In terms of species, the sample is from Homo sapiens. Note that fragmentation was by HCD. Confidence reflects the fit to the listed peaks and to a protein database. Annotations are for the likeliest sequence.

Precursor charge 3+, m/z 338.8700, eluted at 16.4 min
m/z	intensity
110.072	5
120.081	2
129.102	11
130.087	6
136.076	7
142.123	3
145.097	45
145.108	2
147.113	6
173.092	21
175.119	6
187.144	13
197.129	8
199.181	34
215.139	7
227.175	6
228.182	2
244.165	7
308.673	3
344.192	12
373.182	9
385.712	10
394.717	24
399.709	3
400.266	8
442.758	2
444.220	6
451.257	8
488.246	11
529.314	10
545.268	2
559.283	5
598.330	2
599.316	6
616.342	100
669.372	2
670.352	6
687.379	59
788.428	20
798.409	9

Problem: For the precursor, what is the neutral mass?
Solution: In daltons, 1013.588, from (m/z − 1.00728) × 3.

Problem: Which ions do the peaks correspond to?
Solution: y1 +K (147.113), y2 +P (244.165), y3 +R (400.266), y4 +E (529.314), y5 +S (616.342), y5++ (308.673), y6 +A (687.379), y6++ (344.192), y7 +T (788.428), y7++ (394.717), y8++ +L (451.257), b2 +LL (227.175), y1-H2O (129.102), y1-NH3 (130.087), y5-H2O (598.330), y5-NH3 (599.316), y6-H2O (669.372), y6-NH3 (670.352), y7-H2O++ (385.712), a2 (199.181), internal TA-CO (145.097), internal TA (173.092), internal LT-CO (187.144), internal LT-H2O (197.129), internal LT (215.139), internal SER (373.182), internal ASER (444.220)

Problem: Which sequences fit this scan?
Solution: LLTASERPK
Chance of being right: 99%

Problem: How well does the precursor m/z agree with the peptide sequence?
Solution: The m/z calculates to 338.8696, so the error is +1.2 ppm.

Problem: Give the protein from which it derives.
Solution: UDP-glucose:glycoprotein glucosyltransferase 1 (UGGT1, Q9NYU2), residues 168 to 176.

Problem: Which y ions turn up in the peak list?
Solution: y1, y2, y3, y4, y5, y6, y7 and y8.

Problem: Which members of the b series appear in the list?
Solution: b2.